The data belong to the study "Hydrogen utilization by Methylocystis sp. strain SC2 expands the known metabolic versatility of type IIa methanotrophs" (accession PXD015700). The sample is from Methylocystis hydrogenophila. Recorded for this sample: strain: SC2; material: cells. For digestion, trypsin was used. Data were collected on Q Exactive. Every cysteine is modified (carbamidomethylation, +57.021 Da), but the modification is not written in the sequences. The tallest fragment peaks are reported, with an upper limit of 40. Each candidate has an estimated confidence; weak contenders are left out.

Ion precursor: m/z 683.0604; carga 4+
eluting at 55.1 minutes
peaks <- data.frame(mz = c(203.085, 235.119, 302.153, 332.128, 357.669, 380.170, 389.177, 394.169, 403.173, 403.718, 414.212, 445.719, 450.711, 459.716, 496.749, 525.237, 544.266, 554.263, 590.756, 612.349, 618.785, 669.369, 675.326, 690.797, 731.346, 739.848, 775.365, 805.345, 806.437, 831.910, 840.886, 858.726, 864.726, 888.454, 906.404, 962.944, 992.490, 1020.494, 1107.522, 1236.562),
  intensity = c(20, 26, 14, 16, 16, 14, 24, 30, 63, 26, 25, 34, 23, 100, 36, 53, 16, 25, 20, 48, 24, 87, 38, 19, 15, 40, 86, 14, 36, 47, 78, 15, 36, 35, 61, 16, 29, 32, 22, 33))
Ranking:
- HPTAHTCLMMAEIEDGEHGPSGPVR, firm, 99%
Precursor error: -1.1 ppm
Residues whose order the peaks leave open: T3-H5, T6-C7, G16-E17, P20-R25
Annotated peaks: 612.35 = y6 | 669.37 = y7 | 403.72 = y8^2 | 992.49 = y10 | 496.75 = y10^2 | 1107.52 = y11 | 554.26 = y11^2 | 1236.56 = y12 | 618.79 = y12^2 | 675.33 = y13^2 | 739.85 = y14^2 | 775.37 = y15^2 | 840.89 = y16^2 | 906.40 = y17^2 | 962.94 = y18^2 | 864.73 = y24^3 | 235.12 = b2 | 544.27 = b5 | 805.35 = b7 | 403.17 = b7^2 | 459.72 = b8^2 | 525.24 = b9^2 | 590.76 = b10^2 | 394.17 = b10^3 | 690.80 = b12^2 | 450.71 = b8-H2O^2 | 203.09 = MA internal | 332.13 = MAE internal